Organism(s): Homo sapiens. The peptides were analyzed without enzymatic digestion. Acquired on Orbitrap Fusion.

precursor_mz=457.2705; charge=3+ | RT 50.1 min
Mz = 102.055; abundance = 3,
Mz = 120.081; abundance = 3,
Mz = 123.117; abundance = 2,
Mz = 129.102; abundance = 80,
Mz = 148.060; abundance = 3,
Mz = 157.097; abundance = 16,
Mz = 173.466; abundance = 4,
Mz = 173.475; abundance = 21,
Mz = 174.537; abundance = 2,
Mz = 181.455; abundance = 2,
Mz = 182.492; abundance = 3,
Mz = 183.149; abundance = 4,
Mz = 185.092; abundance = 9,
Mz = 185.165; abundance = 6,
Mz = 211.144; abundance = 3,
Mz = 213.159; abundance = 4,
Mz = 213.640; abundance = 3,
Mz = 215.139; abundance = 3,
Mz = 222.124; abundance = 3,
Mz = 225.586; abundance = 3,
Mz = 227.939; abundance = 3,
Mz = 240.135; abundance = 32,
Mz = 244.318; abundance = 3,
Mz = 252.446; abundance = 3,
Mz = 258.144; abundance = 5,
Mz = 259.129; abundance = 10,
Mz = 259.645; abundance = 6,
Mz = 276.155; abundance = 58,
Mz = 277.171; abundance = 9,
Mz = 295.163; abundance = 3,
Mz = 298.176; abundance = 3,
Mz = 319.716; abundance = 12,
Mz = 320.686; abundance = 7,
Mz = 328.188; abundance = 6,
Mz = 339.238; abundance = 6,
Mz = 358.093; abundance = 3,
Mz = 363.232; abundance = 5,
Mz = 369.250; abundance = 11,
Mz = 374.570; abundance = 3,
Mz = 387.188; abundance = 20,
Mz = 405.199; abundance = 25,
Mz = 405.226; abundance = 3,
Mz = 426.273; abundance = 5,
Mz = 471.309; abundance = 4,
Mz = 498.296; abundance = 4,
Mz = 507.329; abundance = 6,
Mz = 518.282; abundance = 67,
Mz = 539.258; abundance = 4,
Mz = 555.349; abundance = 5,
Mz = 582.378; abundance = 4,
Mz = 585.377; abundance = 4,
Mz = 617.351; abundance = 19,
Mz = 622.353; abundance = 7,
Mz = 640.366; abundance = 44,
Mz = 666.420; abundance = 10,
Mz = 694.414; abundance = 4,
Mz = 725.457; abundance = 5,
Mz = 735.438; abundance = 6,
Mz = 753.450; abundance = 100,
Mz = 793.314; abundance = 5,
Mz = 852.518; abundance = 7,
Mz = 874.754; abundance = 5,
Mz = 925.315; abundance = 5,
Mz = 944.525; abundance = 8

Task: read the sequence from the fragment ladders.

Taking the precursor at m/z 457.2705 with its charge of 3+, we get a neutral mass of 1368.790 Da.

y-ion series, C-terminus onward, starting at 19.018 (water plus a proton):
y1 148.060: +129.042 = E
y2 276.155: +128.095 = K
y3 405.199: +129.044 = E
y4 518.282: +113.083 = L/I
y5 617.351: +99.069 = V
y 944.525: +327.174 = residues not identified by this step
Last y ion to MH+: 425.27 = residues not identified by this step

b-ion series, N-terminus onward, starting at 1.007 (a proton):
b2 185.092: +184.085 = a gap (could be P + S, in either order)
b3 298.176: +113.084 = L/I
b4 426.273: +128.097 = K
b6 640.366: +214.093 = a gap (could be D + V, in either order)
b7 753.450: +113.084 = L/I
b8 852.518: +99.068 = V

These singly charged ions give only part of the sequence: [gap 184.085]LK[gap 214.093]LVLEKE. Read L as L or I.

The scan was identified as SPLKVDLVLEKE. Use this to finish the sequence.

The gap of 184.085 is SP, calculated 184.085.
The gap of 214.093 is VD, calculated 214.095.
The peptide's calculated mass is 1368.786 Da.

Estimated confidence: 99%
Peak labels:
y1: 148.060
y2: 276.155
y3: 405.199
y4: 518.282
y4^2: 259.645
y5: 617.351
y8: 944.525
b2: 185.092
b3: 298.176
b4: 426.273
b4^2: 213.640
b6: 640.366
b6^2: 320.686
b7: 753.450
b8: 852.518
y2-H2O: 258.144
y2-NH3: 259.129
y3-H2O: 387.188
b5-H2O: 507.329
b6-H2O: 622.353
b7-H2O: 735.438
a2: 157.097
a7: 725.457
internal PL-CO: 183.149
internal LV-CO: 185.165
internal PL: 211.144
internal LV: 213.159
internal VDL: 328.188
internal PLK: 339.238
internal PLKVDL: 666.420
immonium E: 102.055